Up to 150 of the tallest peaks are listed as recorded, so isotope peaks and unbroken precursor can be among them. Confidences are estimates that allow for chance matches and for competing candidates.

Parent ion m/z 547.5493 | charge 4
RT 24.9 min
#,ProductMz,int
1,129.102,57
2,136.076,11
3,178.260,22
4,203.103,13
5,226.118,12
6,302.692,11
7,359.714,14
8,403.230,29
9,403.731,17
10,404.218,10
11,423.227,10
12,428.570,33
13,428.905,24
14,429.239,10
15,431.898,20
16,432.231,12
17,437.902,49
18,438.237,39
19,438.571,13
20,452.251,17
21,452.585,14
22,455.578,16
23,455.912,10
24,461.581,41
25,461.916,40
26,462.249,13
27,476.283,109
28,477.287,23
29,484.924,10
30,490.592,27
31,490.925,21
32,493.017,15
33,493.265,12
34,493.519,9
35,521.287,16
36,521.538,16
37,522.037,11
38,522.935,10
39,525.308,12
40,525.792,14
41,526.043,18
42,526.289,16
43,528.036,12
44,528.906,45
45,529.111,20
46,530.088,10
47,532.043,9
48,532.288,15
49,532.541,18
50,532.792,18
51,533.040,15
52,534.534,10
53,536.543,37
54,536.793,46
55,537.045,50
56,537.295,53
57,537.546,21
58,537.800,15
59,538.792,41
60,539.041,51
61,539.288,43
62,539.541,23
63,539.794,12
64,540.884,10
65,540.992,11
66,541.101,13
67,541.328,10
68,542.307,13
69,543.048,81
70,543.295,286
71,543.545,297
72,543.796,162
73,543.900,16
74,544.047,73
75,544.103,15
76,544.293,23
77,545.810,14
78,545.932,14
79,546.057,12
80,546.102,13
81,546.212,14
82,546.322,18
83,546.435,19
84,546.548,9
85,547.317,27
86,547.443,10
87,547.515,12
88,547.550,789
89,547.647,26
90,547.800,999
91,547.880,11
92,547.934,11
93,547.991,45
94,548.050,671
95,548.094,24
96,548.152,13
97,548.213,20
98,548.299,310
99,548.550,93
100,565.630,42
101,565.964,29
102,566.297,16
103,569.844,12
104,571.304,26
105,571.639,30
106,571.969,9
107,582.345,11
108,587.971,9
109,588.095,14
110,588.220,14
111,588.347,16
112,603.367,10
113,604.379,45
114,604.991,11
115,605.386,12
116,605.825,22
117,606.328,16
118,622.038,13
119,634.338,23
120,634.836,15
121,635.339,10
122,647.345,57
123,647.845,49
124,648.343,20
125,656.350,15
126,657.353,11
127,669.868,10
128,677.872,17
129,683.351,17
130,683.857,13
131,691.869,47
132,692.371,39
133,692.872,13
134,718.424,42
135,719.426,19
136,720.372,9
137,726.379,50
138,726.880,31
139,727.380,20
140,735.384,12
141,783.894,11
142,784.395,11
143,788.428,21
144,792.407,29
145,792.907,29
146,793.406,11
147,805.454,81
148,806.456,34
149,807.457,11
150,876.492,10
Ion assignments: 136.076 imm Y | 302.692 y5++ | 359.714 y6++ | 403.230 y7++ | 403.731 y7++ isotope | 404.218 b9+++ | 437.902 b10+++ | 438.237 b10+++ isotope | 438.571 b10+++ 2nd isotope | 461.581 b11+++ | 461.916 b11+++ isotope | 462.249 b11+++ 2nd isotope | 476.283 y4 | 477.287 y4 isotope | 490.592 b12+++ | 490.925 b12+++ isotope | 543.048 precursor-H2O++++ | 543.295 precursor-NH3++++ | 543.545 precursor-NH3++++ isotope | 543.796 precursor-NH3++++ 2nd isotope | 544.047 precursor-NH3++++ 3rd isotope | 547.550 precursor++++ | 547.800 precursor++++ isotope | 571.304 b14+++ | 571.639 b14+++ isotope | 571.969 b14+++ 2nd isotope | 604.379 y5 | 604.991 b15+++ | 605.386 y5 isotope | 605.825 b9++ | 606.328 b9++ isotope | 647.345 b10-H2O++ | 647.845 b10-H2O++ isotope | 648.343 b10-H2O++ 2nd isotope | 656.350 b10++ | 683.351 b11-NH3++ | 683.857 b11-NH3++ isotope | 691.869 b11++ | 692.371 b11++ isotope | 692.872 b11++ 2nd isotope | 718.424 y6 | 719.426 y6 isotope | 726.379 b12-H2O++ | 726.880 b12-H2O++ isotope | 727.380 b12-H2O++ 2nd isotope | 735.384 b12++ | 783.894 b13-NH3++ | 784.395 b13-NH3++ isotope | 788.428 y7-NH3 | 792.407 b13++ | 792.907 b13++ isotope | 793.406 b13++ 2nd isotope | 805.454 y7 | 806.456 y7 isotope | 807.457 y7 2nd isotope | 876.492 y8
Best hit: TYRRRLSYNTASNKTRLS (prob. 90%)
PTMs: none | Formula: C92H155N33O29 | Calculated mass: 2186.1668 Da | Mass error: +0.6 ppm | Bonds covered: 7 of 17 | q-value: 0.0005 | Species: Homo sapiens | Neutral mass: 2186.168 Da | Order not shown by the fragments: T1-N9, R16-S18

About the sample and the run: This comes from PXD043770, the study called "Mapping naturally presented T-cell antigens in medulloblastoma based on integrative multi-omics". The origin of the sample is Homo sapiens. Note that the peptides were measured with no protease digestion. MS/MS on Orbitrap Fusion Lumos, fragmentation by HCD.